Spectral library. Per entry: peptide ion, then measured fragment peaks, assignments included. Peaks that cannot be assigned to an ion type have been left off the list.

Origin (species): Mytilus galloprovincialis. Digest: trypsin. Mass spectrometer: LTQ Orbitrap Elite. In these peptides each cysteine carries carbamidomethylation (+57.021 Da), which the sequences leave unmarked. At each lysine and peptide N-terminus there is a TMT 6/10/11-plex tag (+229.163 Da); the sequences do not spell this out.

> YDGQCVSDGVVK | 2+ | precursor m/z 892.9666
230.170 100 cleaved tag
365.240 12 a1
376.276 60 y1
393.234 14 b1
475.344 28 y2
508.261 80 b2
565.283 15 b3
631.434 80 y4
665.343 24 a4
693.341 33 b4
746.458 11 y5
825.377 32 a5
833.491 38 y6
853.370 65 b5
924.445 19 a6
932.561 15 y7
952.438 20 b6
1092.593 15 y8
1154.499 97 b8
1211.518 55 b9
1277.671 21 y10
1282.592 39 a10
1310.598 48 b10
1392.698 23 y11
1409.661 8 b11
Est. probability: 0.99

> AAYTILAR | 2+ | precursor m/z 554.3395
112.086 5 imm(R-NH3)
136.076 15 imm(Y)
158.092 13 y1-NH3
175.119 62 y1
229.129 13 y2-NH3
230.170 78 cleaved tag
246.155 4 y2
273.213 14 a1
301.207 18 b1
318.144 4 internal AYT-H2O
336.156 6 internal AYT
342.213 13 y3-NH3
344.249 6 a2
359.239 6 y3
372.244 21 b2
535.308 45 b3
573.370 9 y5
608.360 6 a4
618.346 20 b4-H2O
636.354 100 b4
721.447 8 a5
731.431 8 b5-H2O
736.428 11 y6
749.439 52 b5
807.472 35 y7
862.515 12 b6
Est. probability: 0.99

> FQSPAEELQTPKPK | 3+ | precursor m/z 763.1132
101.071 5 imm(Q)
102.055 14 imm(E)
120.081 6 imm(F)
230.170 88 cleaved tag
298.140 7 internal PAE
349.244 14 a1
376.275 6 y1
377.239 28 b1
427.184 9 internal PAEE
455.319 8 y2-H2O
473.329 72 y2
505.297 39 b2
564.337 10 a3
592.329 42 b3
732.426 7 a5
760.419 30 b5
830.587 7 y3
889.463 43 b6
927.642 78 y4
990.507 13 a7
1018.503 100 b7
1028.684 23 y5
1131.586 39 b8
1139.714 7 y6-NH3
1156.736 8 y6
1259.647 27 b9
1360.689 19 b10
Est. probability: 0.99

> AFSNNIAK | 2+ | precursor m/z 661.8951
120.081 3 imm(F)
230.170 100 cleaved tag
273.212 20 a1
301.208 27 b1
316.124 4 internal SNN
376.275 26 y1
420.280 5 a2
447.313 26 y2
448.276 16 b2
463.195 3 internal FSNN
507.309 2 a3
535.308 7 b3
560.398 5 y3
621.354 5 a4
631.342 4 b4-H2O
649.351 17 b4
653.378 3 parent-NH3++
674.440 10 y4
735.394 9 a5
763.393 52 b5
771.450 3 y5-NH3
788.479 6 y5
848.487 9 a6
875.514 9 y6
876.474 13 b6
947.514 9 b7
1022.578 15 y7
1322.784 42 parent
Est. probability: 0.99